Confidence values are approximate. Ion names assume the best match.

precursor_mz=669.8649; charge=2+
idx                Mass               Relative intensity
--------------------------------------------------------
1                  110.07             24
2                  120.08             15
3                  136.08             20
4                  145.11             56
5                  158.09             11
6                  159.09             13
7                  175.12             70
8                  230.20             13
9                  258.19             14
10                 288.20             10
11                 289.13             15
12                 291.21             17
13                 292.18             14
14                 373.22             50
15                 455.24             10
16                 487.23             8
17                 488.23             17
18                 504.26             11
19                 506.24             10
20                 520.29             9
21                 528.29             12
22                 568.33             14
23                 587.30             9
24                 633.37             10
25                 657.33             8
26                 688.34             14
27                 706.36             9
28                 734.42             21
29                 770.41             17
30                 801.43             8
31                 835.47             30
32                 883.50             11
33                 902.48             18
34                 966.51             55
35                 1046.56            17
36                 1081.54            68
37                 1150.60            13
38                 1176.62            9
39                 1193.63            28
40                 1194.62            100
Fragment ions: 145.11 (cleaved tag), 158.09 (y1-NH3), 175.12 (y1), 230.20 (a1), 258.19 (b1), 289.13 (y2-NH3), 373.22 (b2), 504.26 (b3), 520.29 (y4), 587.30 (b4-H2O), 633.37 (y5), 688.34 (b5-H2O), 706.36 (b5), 734.42 (y6), 801.43 (b6-H2O), 835.47 (y7), 902.48 (b7-H2O), 966.51 (y8), 1081.54 (y9)
Rank 1: [iTRAQ4plex]-LDMTTLTIMR [0.99]
Modifications: an iTRAQ 4-plex tag on the N-terminus
Molecular formula: C54[13C]3H103N14[15N]O17S2
Calculated mass: 1337.7169 Da
Precursor error: -1.2 ppm
Explained intensity: 56%
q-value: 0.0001
Measured neutral mass: 1337.715 Da
Specificity: one end was not made by the enzyme
Order taken from the database: T7-M9

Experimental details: Sample: Mus musculus. Experimental condition: material: sperm; itraq mix: Cmtm4 knockout and wild type. Digestion enzyme: trypsin. What were the spectra measured on? Q Exactive.